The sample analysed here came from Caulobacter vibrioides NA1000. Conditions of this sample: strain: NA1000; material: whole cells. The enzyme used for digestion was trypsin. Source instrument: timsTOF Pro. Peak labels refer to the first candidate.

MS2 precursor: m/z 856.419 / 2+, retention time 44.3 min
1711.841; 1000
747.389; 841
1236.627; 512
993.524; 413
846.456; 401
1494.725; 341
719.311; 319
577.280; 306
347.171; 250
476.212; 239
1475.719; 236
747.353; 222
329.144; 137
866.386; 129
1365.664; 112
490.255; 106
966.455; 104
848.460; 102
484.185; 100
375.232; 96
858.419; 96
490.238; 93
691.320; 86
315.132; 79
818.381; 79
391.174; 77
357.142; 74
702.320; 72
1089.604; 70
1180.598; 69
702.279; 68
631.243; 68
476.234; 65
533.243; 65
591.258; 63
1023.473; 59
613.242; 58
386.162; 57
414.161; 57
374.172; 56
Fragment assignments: y4 = 490.255, y5 = 577.280, y7 = 747.389, y8 = 846.456, y9 = 993.524, y11 = 1236.627, y12 = 1365.664, y13++ = 747.353, b3 = 347.171, b4 = 476.212, b5 = 533.243, b6 = 719.311, b7 = 866.386, y13-H2O = 1475.719, b6-NH3 = 702.279, a6 = 691.320, p = 1711.841, QEG internal = 315.132, AQE internal = 329.144, GWF internal = 391.174
Top hit: FAQEGWFVGLSDIDK
Confidence: 99%
Molecular formula: C80H114N18O24
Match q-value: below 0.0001
Source protein: SDR family dehydrogenase, group 9 (CCNA_03061, A0A0H3CC91)
Location: 35-49
Organism: Caulobacter vibrioides
Precursor neutral mass: 1710.823 Da
Stretches of unproven order: F1-A2, G9-L10, D12-K15